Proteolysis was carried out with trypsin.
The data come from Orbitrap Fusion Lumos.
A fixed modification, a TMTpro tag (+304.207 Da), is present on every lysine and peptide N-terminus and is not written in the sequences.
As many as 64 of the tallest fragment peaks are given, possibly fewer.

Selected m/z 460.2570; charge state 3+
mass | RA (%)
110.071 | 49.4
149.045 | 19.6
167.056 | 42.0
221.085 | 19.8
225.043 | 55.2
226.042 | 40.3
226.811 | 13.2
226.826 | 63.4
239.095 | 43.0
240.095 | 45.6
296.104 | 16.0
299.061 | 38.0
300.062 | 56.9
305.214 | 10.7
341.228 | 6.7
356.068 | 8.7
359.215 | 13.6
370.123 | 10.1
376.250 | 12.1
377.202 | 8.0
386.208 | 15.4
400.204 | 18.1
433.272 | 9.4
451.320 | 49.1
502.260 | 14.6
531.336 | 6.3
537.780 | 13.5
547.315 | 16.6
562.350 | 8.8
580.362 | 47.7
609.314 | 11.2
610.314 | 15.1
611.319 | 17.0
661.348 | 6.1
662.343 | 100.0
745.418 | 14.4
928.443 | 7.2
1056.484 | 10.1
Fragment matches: y1 +K = 451.320 | y2 +E = 580.362 | y3++ +H = 359.215 | y6++ +GND = 502.260 | b1 +A = 376.250 | b2 +G = 433.272 | b3 +N = 547.315 | b4 +D = 662.343 | b5++ +H = 400.204 | b6 +E = 928.443 | y2-H2O = 562.350 | imm. H = 110.071 | tag ion = 305.214
Suggested sequence: AGNDHEK (0.99)
Precursor error: -0.4 ppm
Intensity explained: 37%
Bond coverage: 6 of 6
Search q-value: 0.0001
Neutral mass: 1377.749 Da
Order not fixed by the main ion series: none